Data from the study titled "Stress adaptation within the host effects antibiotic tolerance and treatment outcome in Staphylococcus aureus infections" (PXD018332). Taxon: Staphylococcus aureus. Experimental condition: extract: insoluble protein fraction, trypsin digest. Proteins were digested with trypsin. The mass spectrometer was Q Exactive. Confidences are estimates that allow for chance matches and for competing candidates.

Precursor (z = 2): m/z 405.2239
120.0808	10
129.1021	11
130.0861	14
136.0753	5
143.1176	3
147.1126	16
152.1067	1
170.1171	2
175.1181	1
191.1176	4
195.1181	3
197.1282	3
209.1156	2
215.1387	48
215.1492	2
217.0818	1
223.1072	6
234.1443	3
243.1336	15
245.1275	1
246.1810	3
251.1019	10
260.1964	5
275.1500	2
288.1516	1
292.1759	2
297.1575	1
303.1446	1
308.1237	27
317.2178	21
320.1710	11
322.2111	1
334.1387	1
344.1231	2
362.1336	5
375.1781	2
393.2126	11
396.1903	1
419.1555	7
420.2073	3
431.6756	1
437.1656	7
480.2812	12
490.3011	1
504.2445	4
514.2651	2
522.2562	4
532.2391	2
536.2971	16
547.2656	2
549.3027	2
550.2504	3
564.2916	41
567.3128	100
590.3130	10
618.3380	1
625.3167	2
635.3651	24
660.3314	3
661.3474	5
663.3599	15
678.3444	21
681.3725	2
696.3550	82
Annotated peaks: 129.1021: y1-H2O, 130.0861: y1-NH3, 136.0753: imm(Y), 147.1126: y1, 215.1387: a2, 217.0818: int. ES, 223.1072: int. SY-CO, 243.1336: b2, 251.1019: int. SY, 260.1964: y2, 308.1237: int. SYG, 317.2178: y3, 437.1656: int. ESYG, 480.2812: y4, 522.2562: a5, 532.2391: b5-H2O, 549.3027: y5-H2O, 550.2504: b5, 567.3128: y5, 678.3444: y6-H2O, 696.3550: y6
Candidate: LESYGIK
Estimated confidence: very strong, 99%
PTMs: none
Formula: C37H60N8O12
Calculated mass: 808.4331 Da
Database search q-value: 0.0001
Observed mass: 808.433 Da